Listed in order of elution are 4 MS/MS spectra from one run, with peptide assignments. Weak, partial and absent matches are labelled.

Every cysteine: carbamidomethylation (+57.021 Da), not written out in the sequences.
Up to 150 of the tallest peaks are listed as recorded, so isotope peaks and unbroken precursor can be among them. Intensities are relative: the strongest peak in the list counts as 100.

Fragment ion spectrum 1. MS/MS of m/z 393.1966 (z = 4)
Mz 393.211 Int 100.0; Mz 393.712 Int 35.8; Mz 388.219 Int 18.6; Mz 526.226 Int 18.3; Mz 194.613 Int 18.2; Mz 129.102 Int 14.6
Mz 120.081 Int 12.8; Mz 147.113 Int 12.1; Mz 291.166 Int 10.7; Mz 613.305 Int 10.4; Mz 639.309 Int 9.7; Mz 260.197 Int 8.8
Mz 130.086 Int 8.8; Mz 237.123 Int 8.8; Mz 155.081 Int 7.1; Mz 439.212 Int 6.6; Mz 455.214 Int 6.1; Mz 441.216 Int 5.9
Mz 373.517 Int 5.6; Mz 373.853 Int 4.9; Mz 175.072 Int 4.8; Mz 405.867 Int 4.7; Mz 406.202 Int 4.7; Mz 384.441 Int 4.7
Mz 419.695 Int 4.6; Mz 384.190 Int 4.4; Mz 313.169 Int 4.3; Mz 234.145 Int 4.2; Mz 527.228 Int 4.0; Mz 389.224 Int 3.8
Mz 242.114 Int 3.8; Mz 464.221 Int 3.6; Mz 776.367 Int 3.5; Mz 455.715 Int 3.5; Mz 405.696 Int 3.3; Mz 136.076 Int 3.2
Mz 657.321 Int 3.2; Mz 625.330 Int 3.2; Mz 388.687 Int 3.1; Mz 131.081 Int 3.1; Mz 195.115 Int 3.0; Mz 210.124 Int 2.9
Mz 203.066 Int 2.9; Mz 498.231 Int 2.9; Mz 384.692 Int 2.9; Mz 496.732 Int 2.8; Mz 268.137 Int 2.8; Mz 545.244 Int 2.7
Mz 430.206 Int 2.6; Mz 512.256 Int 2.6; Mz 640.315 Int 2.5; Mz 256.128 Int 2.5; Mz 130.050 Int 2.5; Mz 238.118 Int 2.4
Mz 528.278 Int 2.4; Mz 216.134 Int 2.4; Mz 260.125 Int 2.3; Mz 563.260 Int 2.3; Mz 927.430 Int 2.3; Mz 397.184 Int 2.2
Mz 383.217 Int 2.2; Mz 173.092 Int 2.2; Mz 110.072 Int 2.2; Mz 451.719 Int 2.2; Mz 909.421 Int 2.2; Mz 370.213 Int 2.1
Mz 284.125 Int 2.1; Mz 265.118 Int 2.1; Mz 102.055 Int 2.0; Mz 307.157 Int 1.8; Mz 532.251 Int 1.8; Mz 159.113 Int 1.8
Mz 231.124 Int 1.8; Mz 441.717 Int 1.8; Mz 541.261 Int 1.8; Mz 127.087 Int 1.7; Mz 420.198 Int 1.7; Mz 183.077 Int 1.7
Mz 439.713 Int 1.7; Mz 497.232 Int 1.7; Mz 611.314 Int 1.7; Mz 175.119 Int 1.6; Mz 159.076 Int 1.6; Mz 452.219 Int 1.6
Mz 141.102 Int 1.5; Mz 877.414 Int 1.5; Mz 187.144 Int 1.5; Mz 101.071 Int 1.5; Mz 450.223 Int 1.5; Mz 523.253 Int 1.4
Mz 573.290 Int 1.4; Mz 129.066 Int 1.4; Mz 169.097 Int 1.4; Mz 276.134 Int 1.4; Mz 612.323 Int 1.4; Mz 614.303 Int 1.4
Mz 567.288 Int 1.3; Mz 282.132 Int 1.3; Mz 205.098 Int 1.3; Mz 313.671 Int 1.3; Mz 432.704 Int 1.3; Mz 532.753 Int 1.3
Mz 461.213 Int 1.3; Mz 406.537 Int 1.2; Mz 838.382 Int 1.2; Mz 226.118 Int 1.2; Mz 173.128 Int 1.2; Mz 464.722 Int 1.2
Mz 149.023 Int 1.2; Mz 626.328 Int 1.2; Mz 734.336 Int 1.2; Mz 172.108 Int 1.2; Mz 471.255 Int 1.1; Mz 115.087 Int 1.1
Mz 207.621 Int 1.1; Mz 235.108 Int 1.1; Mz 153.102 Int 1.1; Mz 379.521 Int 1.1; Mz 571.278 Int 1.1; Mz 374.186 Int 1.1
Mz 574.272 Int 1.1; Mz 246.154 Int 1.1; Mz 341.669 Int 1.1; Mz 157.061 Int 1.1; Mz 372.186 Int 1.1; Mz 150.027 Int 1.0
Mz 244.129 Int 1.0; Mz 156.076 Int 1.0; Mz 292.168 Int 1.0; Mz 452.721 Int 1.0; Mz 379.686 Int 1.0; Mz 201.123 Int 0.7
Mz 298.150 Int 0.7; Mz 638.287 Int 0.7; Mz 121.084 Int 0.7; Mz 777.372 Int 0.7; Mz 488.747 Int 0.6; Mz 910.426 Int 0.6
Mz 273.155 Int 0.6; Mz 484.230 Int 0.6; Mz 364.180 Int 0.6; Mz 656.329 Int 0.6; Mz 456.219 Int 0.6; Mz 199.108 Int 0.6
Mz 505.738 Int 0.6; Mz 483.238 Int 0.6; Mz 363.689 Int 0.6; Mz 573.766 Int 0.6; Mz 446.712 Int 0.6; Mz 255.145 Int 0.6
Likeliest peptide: EADKHFGAAPGTPGSK
Est. probability: 90%
Intensity explained: 32%
Source protein: 60S ribosomal protein L18, putative (BN1205_007800, B6KV50)
Location: 146-161
Measured neutral mass: 1568.757 Da
Fragment ions:
m/z 147.113: y1+
m/z 234.145: y2+
m/z 291.166: y3+
m/z 388.219: y4+
m/z 194.613: y4++
m/z 927.430: b9+
m/z 464.221: b9++
m/z 541.261: b11++
m/z 129.102: y1-H2O+
m/z 130.086: y1-NH3+
m/z 216.134: y2-H2O+
m/z 273.155: y3-H2O+
m/z 471.255: y5-H2O+
m/z 528.278: y6-H2O+
m/z 625.330: y7-H2O+
m/z 313.169: y7-H2O++
m/z 183.077: b2-H2O+
m/z 563.260: b5-H2O+
m/z 282.132: b5-H2O++
m/z 838.382: b8-H2O+
m/z 419.695: b8-H2O++
m/z 909.421: b9-H2O+
m/z 455.214: b9-H2O++
m/z 532.251: b11-H2O++
m/z 102.055: a1+
m/z 173.092: a2+
m/z 226.118: int. APG
m/z 238.118: int. PGT-H2O
m/z 242.114: int. PGS
m/z 256.128: int. PGT
m/z 276.134: int. FGA
m/z 497.232: int. PGTPGS
m/z 110.072: H immonium
m/z 120.081: F immonium
m/z 121.084: F immonium iso1
m/z 195.115: y4++ iso1
m/z 292.168: y3+ iso1
m/z 313.671: y7-H2O++ iso1
m/z 389.224: y4+ iso1
m/z 420.198: b8-H2O++ iso1
m/z 455.715: b9-H2O++ iso1
m/z 456.219: b9-H2O++ iso2
m/z 464.722: b9++ iso1
m/z 532.753: b11-H2O++ iso1
m/z 626.328: y7-H2O+ iso1
m/z 910.426: b9-H2O+ iso1

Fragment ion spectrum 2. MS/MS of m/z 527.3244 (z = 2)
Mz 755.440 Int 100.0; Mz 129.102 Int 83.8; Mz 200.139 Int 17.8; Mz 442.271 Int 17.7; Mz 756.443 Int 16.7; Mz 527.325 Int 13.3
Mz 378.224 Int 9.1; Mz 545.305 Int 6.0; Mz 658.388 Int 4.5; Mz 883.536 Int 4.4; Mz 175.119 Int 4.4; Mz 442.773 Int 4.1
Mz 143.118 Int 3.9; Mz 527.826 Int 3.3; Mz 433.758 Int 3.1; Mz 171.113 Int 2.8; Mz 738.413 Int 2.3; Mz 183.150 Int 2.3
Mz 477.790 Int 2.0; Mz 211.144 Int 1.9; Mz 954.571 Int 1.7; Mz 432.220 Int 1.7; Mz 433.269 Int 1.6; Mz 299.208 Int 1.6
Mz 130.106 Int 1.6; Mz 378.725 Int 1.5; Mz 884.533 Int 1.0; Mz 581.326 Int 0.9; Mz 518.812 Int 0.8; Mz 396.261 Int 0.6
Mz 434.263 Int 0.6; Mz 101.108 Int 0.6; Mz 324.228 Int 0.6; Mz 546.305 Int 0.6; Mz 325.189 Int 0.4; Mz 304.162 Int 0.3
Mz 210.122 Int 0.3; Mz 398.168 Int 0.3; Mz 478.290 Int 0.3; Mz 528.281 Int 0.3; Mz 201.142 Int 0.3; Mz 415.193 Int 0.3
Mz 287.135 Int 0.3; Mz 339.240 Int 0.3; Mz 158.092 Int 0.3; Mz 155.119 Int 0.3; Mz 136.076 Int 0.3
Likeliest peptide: VAKPVAIEAR
Est. probability: 65%
Other possibilities: VKAPVAIEAR (confidence 10%); another sequence or form (confidence 25%)
The peaks leave doubt about the order of one residue pair.
Measured neutral mass: 1052.634 Da
Fragment ions (first sequence):
m/z 175.119: y1+
m/z 658.388: y6+
m/z 755.440: y7+
m/z 378.224: y7++
m/z 883.536: y8+
m/z 442.271: y8++
m/z 954.571: y9+
m/z 477.790: y9++
m/z 171.113: b2+
m/z 299.208: b3+
m/z 396.261: b4+
m/z 158.092: y1-NH3+
m/z 738.413: y7-NH3+
m/z 433.269: y8-H2O++
m/z 433.758: y8-NH3++
m/z 143.118: a2+
m/z 518.812: p-NH3++
m/z 527.325: p++
m/z 200.139: int. AK
m/z 581.326: int. PVAIEA
m/z 101.108: K immonium
m/z 201.142: int. AK iso1
m/z 378.725: y7++ iso1
m/z 434.263: y8-NH3++ iso1
m/z 442.773: y8++ iso1
m/z 478.290: y9++ iso1
m/z 527.826: p++ iso1
m/z 756.443: y7+ iso1
m/z 884.533: y8+ iso1

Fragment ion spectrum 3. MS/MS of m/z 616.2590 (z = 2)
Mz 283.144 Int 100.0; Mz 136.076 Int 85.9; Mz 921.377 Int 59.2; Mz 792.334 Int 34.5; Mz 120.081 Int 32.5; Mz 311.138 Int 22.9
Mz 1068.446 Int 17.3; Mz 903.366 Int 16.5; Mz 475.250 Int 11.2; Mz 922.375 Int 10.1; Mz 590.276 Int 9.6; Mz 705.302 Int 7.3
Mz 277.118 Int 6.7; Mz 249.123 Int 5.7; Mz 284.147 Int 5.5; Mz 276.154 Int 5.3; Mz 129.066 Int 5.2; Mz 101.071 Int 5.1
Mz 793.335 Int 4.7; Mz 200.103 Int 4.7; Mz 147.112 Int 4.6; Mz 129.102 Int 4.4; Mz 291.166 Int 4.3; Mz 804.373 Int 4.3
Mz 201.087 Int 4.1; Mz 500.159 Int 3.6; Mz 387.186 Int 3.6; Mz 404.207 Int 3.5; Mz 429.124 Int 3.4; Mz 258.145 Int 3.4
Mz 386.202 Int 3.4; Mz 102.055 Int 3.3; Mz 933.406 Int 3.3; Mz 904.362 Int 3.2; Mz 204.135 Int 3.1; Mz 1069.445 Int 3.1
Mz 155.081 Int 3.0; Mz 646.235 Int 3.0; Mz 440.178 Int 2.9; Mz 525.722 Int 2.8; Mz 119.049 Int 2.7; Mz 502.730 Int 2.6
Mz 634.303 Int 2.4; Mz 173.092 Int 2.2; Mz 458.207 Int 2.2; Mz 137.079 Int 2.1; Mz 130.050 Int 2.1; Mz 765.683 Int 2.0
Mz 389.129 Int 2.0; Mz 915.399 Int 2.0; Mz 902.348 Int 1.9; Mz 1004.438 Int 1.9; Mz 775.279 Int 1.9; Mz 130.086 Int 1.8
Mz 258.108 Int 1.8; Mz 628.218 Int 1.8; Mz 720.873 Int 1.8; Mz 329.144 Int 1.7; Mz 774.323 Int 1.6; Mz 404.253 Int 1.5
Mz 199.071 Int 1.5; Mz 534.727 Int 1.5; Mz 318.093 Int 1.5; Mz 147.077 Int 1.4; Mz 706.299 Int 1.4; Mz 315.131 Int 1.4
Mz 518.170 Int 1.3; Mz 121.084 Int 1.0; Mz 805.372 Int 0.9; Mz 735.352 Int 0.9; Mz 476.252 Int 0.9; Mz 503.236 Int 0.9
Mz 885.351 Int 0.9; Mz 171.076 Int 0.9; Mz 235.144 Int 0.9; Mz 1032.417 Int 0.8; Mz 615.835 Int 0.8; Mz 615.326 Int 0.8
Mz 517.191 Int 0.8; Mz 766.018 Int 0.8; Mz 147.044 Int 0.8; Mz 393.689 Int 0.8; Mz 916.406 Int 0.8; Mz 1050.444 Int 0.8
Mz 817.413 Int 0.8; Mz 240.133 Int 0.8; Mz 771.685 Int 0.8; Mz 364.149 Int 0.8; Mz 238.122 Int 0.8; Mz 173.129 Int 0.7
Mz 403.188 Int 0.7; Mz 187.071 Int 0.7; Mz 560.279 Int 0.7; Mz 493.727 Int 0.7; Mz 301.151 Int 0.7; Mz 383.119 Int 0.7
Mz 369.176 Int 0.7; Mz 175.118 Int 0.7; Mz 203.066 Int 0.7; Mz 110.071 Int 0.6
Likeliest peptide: YFESDDAQEK
Est. probability: 99%
Intensity explained: 84%
Source protein: Apical cap protein 1 (BN1205_095600, B9PK14)
Location: 53-62
Measured neutral mass: 1230.503 Da
Fragment ions:
m/z 147.112: y1+
m/z 276.154: y2+
m/z 475.250: y4+
m/z 590.276: y5+
m/z 705.302: y6+
m/z 792.334: y7+
m/z 921.377: y8+
m/z 1068.446: y9+
m/z 534.727: y9++
m/z 311.138: b2+
m/z 440.178: b3+
m/z 129.102: y1-H2O+
m/z 130.086: y1-NH3+
m/z 258.145: y2-H2O+
m/z 386.202: y3-H2O+
m/z 387.186: y3-NH3+
m/z 774.323: y7-H2O+
m/z 903.366: y8-H2O+
m/z 1050.444: y9-H2O+
m/z 525.722: y9-H2O++
m/z 283.144: a2+
m/z 187.071: int. DA
m/z 200.103: int. AQ
m/z 203.066: int. SD
m/z 249.123: int. FE-CO
m/z 258.108: int. QE
m/z 277.118: int. FE
m/z 315.131: int. DAQ
m/z 318.093: int. SDD
m/z 329.144: int. AQE
m/z 364.149: int. FES
m/z 389.129: int. SDDA
m/z 101.071: Q immonium
m/z 102.055: E immonium
m/z 120.081: F immonium
m/z 136.076: Y immonium
m/z 121.084: F immonium iso1
m/z 137.079: Y immonium iso1
m/z 284.147: a2+ iso1
m/z 476.252: y4+ iso1
m/z 706.299: y6+ iso1
m/z 793.335: y7+ iso1
m/z 904.362: y8-H2O+ iso1
m/z 922.375: y8+ iso1
m/z 1069.445: y9+ iso1

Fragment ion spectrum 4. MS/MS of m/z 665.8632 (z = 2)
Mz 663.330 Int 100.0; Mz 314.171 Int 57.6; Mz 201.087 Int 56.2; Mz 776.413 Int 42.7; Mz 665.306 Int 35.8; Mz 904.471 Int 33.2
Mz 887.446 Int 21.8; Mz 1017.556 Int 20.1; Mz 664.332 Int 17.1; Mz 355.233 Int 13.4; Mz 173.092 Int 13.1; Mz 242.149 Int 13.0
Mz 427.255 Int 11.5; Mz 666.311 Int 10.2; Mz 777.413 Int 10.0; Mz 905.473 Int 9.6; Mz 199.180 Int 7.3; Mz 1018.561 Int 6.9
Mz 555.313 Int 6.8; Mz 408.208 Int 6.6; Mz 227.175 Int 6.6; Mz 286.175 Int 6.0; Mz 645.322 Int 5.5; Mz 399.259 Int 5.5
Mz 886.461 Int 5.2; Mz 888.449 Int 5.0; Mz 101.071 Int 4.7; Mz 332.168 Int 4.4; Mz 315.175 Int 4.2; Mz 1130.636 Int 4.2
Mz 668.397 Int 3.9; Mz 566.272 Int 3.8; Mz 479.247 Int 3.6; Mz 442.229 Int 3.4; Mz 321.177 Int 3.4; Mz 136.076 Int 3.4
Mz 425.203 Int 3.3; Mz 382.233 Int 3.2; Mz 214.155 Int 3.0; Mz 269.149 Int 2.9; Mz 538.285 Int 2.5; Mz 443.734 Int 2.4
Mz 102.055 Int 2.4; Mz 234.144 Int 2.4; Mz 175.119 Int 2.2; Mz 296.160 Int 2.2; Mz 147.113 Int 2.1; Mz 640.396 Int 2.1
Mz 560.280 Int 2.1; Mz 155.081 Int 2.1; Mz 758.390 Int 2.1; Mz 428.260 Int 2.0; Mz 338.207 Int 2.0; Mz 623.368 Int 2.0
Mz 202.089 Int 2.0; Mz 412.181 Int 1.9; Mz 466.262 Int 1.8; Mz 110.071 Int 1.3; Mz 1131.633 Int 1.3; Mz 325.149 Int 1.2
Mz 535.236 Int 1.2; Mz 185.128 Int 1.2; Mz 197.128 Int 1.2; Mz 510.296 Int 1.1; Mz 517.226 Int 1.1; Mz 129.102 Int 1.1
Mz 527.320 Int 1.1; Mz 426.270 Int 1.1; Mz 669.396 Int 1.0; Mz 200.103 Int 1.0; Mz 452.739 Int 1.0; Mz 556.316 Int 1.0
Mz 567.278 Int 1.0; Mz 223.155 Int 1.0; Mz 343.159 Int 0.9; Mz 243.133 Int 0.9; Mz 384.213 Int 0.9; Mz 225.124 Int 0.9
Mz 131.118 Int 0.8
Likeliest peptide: AELLQLPSASSSK
Est. probability: 99%
Intensity explained: 85%
Measured neutral mass: 1329.712 Da
Fragment ions:
m/z 147.113: y1+
m/z 234.144: y2+
m/z 321.177: y3+
m/z 408.208: y4+
m/z 479.247: y5+
m/z 566.272: y6+
m/z 663.330: y7+
m/z 332.168: y7++
m/z 776.413: y8+
m/z 904.471: y9+
m/z 452.739: y9++
m/z 1017.556: y10+
m/z 1130.636: y11+
m/z 201.087: b2+
m/z 314.171: b3+
m/z 427.255: b4+
m/z 555.313: b5+
m/z 668.397: b6+
m/z 129.102: y1-H2O+
m/z 645.322: y7-H2O+
m/z 886.461: y9-H2O+
m/z 887.446: y9-NH3+
m/z 443.734: y9-H2O++
m/z 296.160: b3-H2O+
m/z 538.285: b5-NH3+
m/z 173.092: a2+
m/z 286.175: a3+
m/z 399.259: a4+
m/z 527.320: a5+
m/z 199.180: int. LL-CO
m/z 214.155: int. LQ-CO
m/z 225.124: int. EL-H2O
m/z 227.175: int. LL
m/z 242.149: int. LQ
m/z 243.133: int. EL
m/z 343.159: int. PSAS
m/z 355.233: int. LLQ
m/z 517.226: int. PSASSS
m/z 101.071: Q immonium
m/z 102.055: E immonium
m/z 202.089: b2+ iso1
m/z 315.175: b3+ iso1
m/z 428.260: b4+ iso1
m/z 556.316: b5+ iso1
m/z 567.278: y6+ iso1
m/z 664.332: y7+ iso1
m/z 669.396: b6+ iso1
m/z 777.413: y8+ iso1
m/z 888.449: y9-NH3+ iso1
m/z 905.473: y9+ iso1
m/z 1018.561: y10+ iso1
m/z 1131.633: y11+ iso1

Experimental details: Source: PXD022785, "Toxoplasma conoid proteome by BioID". Source species: Toxoplasma gondii RH. The study sought to identify conoid-associated proteins in Toxoplasma gondii tachyzoites by proximity biotinylation (BioID). Three apical bait proteins (SAS6L, RNG2, MORN3) were fused to the biotin ligase BirA*, and streptavidin-enriched proteins were compared with those from the untagged parental line by label-free spectral counting. The proteins were cleaved with trypsin. Analysis was carried out on Q Exactive.